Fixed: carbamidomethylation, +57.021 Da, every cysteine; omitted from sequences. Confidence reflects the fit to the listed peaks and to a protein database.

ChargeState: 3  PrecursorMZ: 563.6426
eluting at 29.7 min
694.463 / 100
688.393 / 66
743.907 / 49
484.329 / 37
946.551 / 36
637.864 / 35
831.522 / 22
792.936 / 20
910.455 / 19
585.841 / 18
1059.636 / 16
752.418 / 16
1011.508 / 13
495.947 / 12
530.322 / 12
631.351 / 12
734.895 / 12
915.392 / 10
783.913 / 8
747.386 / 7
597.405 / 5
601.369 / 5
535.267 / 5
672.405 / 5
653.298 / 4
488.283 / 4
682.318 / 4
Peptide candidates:
1. NAQTSQLS(fo)HPLPVLR: 90%
Bonds covered: 9 of 14
Observed mass: 1687.906 Da
Residues whose order the peaks leave open: N1-A2, S5-Q6, P12-R15
Labelled peaks:
y4: 484.329
y9++: 530.322
y10-NH3++: 585.841
y5: 597.405
y11++: 637.864
y12++: 688.393
y6: 694.463
y13-NH3++: 743.907
y13++: 752.418
y7: 831.522
y8: 946.551
y9: 1059.636

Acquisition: Organism of origin: Arabidopsis thaliana. Sample conditions: strain: Col-0; time: 2.5 weeks growth; medium: soil, 16 hour photoperiod. Proteins were subjected to digestion with trypsin. MS/MS acquired on Q Exactive.